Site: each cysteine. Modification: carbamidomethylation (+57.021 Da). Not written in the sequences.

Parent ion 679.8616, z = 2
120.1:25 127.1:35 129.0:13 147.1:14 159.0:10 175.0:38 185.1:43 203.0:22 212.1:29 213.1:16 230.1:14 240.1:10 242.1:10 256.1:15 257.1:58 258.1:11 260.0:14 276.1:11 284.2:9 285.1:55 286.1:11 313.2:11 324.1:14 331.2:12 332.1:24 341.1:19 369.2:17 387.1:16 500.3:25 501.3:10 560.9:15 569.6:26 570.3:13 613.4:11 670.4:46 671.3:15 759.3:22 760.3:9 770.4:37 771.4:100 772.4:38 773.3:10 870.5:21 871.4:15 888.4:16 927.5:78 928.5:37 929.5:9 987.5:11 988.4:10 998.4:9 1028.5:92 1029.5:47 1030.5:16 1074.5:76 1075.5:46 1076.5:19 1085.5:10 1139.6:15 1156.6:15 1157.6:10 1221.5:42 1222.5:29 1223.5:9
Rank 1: AMQTGVTGIMIAR[Label:13C(6)15N(4)]
How sure: very high
Mods: a heavy SILAC label on R13
Chemical formula: C50[13C]6H101N13[15N]4O17S2
Calculated mass: 1357.7085 Da
Mass error: +0.1 ppm
Explained intensity: 44%
Backbone bonds with an ion: 11 of 12
Protein match: tRNA-dihydrouridine(47) synthase [NAD(P)(+)]-like (DUS3L, Q96G46)
Organism: Homo sapiens
Observed mass: 1357.709 Da
Order not shown by the fragments: A1-M2
Peak identities: 175.0 (a2), 185.1 (y1), 203.0 (b2), 256.1 (y2), 313.2 (b3-H2O), 331.2 (b3), 369.2 (y3), 500.3 (y4), 501.3 (y4 M+1), 613.4 (y5), 670.4 (y6), 771.4 (y7), 772.4 (y7 M+1), 870.5 (y8), 927.5 (y9), 928.5 (y9 M+1), 1028.5 (y10), 1029.5 (y10 M+1), 1085.5 (b11-H2O), 1139.6 (y11-NH3), 1156.6 (y11 or b12-H2O)

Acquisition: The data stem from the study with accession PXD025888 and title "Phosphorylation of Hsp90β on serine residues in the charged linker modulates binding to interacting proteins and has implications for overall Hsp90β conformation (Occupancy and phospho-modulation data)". The sample comes from Homo sapiens. Note that the instrument was Orbitrap Fusion. Fragment m/z values are accurate only to about 0.5.